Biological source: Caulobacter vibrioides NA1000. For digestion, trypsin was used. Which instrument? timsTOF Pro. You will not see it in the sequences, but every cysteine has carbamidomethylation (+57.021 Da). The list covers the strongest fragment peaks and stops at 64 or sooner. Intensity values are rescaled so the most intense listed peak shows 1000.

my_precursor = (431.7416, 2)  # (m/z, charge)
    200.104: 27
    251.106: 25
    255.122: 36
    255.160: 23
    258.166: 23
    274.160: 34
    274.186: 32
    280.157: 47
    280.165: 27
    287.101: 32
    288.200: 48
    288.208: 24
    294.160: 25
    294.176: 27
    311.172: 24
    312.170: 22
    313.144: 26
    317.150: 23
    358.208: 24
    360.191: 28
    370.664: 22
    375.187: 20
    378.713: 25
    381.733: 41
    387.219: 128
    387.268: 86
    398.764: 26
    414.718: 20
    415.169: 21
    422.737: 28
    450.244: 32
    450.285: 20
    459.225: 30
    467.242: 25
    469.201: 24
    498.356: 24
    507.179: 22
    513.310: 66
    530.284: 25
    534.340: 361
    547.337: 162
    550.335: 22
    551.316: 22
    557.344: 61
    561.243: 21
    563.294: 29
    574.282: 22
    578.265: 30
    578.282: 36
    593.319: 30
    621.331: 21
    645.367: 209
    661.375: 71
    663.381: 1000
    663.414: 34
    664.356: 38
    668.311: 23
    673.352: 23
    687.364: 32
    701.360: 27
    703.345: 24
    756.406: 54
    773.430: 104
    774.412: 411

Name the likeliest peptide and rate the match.
AQEFVIR, highly likely

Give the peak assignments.
ion	m/z
y5	663.381
y6-NH3	774.412
y4	534.340
y5-H2O	645.367
y6-H2O 2+	387.219
y6-H2O	773.430
y3	387.268
y2	288.200
prec-H2O 2+	422.737
b2	200.104

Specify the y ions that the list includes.
y2, y3, y4 and y5.